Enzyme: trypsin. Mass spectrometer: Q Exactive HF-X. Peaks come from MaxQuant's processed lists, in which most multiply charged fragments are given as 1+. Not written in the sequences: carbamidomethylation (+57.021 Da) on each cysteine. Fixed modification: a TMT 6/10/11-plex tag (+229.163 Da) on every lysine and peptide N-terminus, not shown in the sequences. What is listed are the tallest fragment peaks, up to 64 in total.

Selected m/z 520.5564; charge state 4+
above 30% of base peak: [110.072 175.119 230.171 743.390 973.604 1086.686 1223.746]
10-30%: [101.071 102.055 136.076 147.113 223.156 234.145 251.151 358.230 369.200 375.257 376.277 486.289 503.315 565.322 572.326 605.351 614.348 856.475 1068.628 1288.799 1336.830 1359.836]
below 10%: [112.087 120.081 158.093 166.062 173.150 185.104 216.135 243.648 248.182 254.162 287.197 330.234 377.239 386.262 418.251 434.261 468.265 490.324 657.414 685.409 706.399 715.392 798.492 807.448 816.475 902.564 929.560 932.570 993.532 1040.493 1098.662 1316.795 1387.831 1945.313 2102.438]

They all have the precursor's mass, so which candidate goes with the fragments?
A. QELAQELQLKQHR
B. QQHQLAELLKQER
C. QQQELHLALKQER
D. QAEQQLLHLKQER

C, peptide QQQELHLALKQER. Match counts for b and y ions: 2 for A, 5 for B, 12 for C and 3 for D.

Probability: 99%
Fragment matches:
y1 +R	175.119
y5	902.564
y6 +A	973.604
y7 +L	1086.686
y8 +H	1223.746
y9 +L	1336.830
b1 +Q	358.230
b2 +Q	486.289
b3 +Q	614.348
b4 +E	743.390
b5 +L	856.475
b6 +H	993.532
y1-NH3	158.093
a1	330.234
a4	715.392
internal LH-CO	223.156
internal LH	251.151
imm Q	101.071
imm E	102.055
imm H	110.072
imm R-NH3	112.087
whole tag	230.171